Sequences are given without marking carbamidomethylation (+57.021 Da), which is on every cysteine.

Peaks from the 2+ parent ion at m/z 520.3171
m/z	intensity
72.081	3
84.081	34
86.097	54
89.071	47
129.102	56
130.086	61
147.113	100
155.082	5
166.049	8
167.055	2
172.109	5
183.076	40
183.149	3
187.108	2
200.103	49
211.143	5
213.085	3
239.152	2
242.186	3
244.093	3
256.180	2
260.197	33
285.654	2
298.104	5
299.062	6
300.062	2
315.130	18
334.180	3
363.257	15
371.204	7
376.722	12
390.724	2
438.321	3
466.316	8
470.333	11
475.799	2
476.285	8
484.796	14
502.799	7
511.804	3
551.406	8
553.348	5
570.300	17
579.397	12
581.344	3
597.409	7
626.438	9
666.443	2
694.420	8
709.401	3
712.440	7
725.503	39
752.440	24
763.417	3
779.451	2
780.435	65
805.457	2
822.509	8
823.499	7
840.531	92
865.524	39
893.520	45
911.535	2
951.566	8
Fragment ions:
72.08,imm. V
84.08,imm. K-NH3
86.10,imm. L/I
129.10,y1-H2O
130.09,y1-NH3
147.11,y1
172.11,a2
183.08,b2-NH3
183.15,int. PI-CO
200.10,b2
211.14,int. PI
242.19,y2-H2O
244.09,int. QD
260.20,y2
285.65,b5++
298.10,b3-NH3
315.13,b3
334.18,b6++
363.26,y6++
371.20,int. DVR
390.72,b7++
466.32,int. VRPI
470.33,y4
476.29,y8-NH3++
484.80,y8++
511.80,prec-NH3++
570.30,b5
626.44,y5
725.50,y6
752.44,a7
763.42,b7-NH3
780.44,b7
823.50,y7-NH3
840.53,y7
865.52,a8
893.52,b8
951.57,y8-NH3
ID: AQDVRPIIK - 0.99
Error: +1.0 ppm; Bonds covered: 8 of 8; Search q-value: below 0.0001; Residues the ladder does not order: none

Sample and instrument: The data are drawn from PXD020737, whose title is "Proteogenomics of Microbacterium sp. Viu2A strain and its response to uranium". Species sampled: Microbacterium sp. Recorded for this sample: strain: Viu2A. The digestion used trypsin. The mass spectrometer was Q Exactive HF.